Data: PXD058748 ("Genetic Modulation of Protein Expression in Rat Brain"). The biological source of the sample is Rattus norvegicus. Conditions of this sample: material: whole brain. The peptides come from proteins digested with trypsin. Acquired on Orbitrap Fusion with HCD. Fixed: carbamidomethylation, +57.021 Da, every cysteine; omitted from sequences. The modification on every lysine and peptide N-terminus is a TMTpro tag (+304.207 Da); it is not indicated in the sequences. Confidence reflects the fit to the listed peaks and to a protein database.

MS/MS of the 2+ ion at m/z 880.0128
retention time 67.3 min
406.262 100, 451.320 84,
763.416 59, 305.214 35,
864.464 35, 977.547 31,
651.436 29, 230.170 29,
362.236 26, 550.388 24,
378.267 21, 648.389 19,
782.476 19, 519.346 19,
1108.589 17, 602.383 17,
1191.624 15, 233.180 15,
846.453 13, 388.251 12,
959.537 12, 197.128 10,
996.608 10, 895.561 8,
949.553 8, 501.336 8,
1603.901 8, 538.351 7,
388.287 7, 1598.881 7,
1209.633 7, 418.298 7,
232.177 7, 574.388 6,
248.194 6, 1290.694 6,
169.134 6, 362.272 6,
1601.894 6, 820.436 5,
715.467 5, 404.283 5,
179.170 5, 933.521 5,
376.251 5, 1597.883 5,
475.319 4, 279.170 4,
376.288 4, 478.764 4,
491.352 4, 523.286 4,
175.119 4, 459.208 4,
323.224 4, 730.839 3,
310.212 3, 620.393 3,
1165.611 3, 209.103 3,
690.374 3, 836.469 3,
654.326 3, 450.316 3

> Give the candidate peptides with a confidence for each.
TIEDTLMTVK (confidence 0.99)

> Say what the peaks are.
whole tag: 305.21
a1: 378.27
b1: 406.26
y1: 451.32
internal IEDT: 459.21
a2: 491.35
b2-H2O: 501.34
b2: 519.35
y2: 550.39
a3: 620.39
b3: 648.39
y3: 651.44
b4: 763.42
y4: 782.48
a5: 836.47
b5-H2O: 846.45
b5: 864.46
y5: 895.56
a6: 949.55
b6-H2O: 959.54
b6: 977.55
y6: 996.61
b7: 1108.59
b8-H2O: 1191.62
b8: 1209.63
b9-H2O: 1290.69